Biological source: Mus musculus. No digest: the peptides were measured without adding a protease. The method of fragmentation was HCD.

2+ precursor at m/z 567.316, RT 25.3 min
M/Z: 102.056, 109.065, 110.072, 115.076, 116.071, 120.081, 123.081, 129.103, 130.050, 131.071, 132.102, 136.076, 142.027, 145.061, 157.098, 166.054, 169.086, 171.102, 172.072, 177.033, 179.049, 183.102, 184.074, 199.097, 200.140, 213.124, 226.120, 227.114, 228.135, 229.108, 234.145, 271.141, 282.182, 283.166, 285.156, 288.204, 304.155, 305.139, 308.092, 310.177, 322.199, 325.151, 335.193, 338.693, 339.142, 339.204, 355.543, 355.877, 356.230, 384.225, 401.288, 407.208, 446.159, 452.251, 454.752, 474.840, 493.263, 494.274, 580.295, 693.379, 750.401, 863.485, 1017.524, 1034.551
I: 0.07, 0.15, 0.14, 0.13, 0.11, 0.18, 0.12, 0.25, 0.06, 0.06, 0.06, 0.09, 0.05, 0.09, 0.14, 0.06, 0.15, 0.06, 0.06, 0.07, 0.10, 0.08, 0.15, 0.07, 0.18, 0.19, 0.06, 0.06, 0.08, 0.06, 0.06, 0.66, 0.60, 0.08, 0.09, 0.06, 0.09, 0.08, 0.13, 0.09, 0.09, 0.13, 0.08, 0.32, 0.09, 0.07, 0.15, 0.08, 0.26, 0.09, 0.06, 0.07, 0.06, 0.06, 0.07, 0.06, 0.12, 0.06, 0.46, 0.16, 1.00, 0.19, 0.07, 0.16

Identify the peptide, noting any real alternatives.
VGNLGISGTTSK - 99%

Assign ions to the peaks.
234.145 y2
335.193 y3
493.263 y5
580.295 y6
693.379 y7
750.401 y8
863.485 y9
1034.551 y11
157.098 b2
271.141 b3
384.225 b4
1017.524 y11-NH3
129.103 a2
356.230 a4
285.156 GNL internal

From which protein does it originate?
Clathrin coat assembly protein AP180 (Snap91, Q61548), residues 763 to 774.

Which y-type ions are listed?
y2, y3, y5, y6, y7, y8, y9 and y11.

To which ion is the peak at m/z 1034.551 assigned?
You are looking at y11 at m/z 1034.551, which corresponds to the last 11 residues (GNLGISGTTSK), charge 1+.

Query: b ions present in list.
b2, b3 and b4.